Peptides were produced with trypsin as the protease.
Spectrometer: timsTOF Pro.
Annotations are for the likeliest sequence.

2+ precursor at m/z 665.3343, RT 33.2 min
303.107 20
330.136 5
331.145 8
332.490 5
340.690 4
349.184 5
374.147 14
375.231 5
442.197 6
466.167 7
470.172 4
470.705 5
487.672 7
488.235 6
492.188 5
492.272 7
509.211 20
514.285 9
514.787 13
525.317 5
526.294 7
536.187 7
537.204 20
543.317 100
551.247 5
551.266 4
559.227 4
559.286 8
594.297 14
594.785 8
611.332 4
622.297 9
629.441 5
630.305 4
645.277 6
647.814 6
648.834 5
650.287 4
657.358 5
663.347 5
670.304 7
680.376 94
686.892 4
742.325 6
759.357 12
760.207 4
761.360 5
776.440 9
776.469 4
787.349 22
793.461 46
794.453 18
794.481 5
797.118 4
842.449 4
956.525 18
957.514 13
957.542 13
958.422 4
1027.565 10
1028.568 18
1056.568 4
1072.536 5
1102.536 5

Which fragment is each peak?
375.231 y3 +LSR, 543.317 y5 +PA, 680.376 y6 +H, 340.690 y6++, 793.461 y7 +L, 956.525 y8 +Y, 1027.565 y9 +A, 514.285 y9++, 594.297 y10++ +C(+57.02), 303.107 b3 +AAC(+57.02), 374.147 b4 +A, 537.204 b5 +Y, 650.287 b6 +L, 787.349 b7 +H, 525.317 y5-H2O, 526.294 y5-NH3, 663.347 y6-NH3, 776.440 y7-NH3, 509.211 a5, 622.297 a6, 759.357 a7

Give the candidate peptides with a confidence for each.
{"AAC(+57.02)AYLHPALSR": "secure"}

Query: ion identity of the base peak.
m/z 543.317 is identified as y5, representing the last 5 residues (PALSR), charge 1+.